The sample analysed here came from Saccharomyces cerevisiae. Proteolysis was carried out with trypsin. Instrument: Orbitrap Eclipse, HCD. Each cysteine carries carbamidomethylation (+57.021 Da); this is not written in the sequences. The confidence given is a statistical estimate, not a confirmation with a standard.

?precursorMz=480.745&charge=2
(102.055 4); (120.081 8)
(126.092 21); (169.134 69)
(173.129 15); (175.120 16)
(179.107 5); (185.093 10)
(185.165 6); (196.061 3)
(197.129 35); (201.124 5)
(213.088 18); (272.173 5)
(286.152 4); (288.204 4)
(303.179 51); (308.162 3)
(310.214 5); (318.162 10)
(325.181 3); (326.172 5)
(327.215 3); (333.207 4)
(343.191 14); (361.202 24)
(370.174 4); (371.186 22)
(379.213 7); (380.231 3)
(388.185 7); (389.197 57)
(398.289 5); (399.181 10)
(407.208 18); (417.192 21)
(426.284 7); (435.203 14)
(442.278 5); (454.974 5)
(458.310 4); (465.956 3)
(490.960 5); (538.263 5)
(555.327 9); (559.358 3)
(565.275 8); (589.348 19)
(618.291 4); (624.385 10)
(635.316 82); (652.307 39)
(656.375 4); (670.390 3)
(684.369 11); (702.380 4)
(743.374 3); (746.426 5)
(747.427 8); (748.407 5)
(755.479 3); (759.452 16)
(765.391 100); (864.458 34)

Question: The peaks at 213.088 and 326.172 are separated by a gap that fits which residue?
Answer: The gap equals 113.084 and corresponds to leucine or isoleucine (L/I), which has a residue mass of 113.084.

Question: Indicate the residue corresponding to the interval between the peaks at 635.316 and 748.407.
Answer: The observed gap, 113.091, agrees with the residue mass of leucine or isoleucine (L/I), 113.084.

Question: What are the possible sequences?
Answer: DPIPFSER
Probability correct: 90%

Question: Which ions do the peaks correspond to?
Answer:
imm E	102.055
imm F	120.081
y_1	175.120
a_2	185.093
b_2	213.088
y_2-H2O	286.152
b_3-H2O	308.162
y_5^2	318.162
b_3	326.172
y_4	538.263
y_5-NH3	618.291
y_5	635.316
y_6	748.407

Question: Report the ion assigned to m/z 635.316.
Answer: m/z 635.316 is identified as y_5, representing the last 5 residues (PFSER), charge 1+.